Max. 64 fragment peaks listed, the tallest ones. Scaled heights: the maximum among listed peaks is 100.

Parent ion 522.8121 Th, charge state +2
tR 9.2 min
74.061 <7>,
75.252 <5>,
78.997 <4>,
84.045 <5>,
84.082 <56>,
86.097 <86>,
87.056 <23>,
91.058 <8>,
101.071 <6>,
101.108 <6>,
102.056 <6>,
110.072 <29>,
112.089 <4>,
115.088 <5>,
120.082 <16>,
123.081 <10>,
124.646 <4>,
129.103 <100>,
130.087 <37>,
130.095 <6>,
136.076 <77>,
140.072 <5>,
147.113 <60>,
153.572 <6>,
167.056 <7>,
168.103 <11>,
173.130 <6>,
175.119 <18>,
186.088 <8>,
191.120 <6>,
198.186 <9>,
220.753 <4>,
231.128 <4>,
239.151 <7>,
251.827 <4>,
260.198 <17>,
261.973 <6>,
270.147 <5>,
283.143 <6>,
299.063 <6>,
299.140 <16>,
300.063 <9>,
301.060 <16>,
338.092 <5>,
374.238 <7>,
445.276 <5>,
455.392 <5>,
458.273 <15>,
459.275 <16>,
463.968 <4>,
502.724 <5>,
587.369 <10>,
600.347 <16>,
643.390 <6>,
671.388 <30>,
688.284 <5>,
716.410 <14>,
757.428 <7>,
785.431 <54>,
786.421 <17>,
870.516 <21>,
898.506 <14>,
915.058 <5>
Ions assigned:
ion	m/z
y1 +K	147.113
y2 +L	260.198
y3 +N	374.238
y4 +A	445.276
b5	600.347
b6 +A	671.388
b7 +N	785.431
b8 +L	898.506
y1-H2O	129.103
y1-NH3	130.087
y8-H2O	870.516
a6	643.390
a7	757.428
imm. T	74.061
imm. Q-NH3	84.045
imm. K-NH3	84.082
imm. L/I	86.097
imm. N	87.056
imm. Q	101.071
imm. K	101.108
imm. R-NH3	112.089
Suggested sequence: RQTTLANLK (prob. 98%)
Modified residues: none; Molecular formula: C44H81N15O14; Intensity explained: 57%; Bonds covered: 4 of 8; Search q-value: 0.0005; Protein match: Small ribosomal subunit protein bS1 (rpsA, A0A0K2G782); Neutral mass: 1043.610 Da

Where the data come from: This sample is of Nitrospira moscoviensis origin. Protein digestion was performed with trypsin. The mass spectrometer used for acquisition was Q Exactive.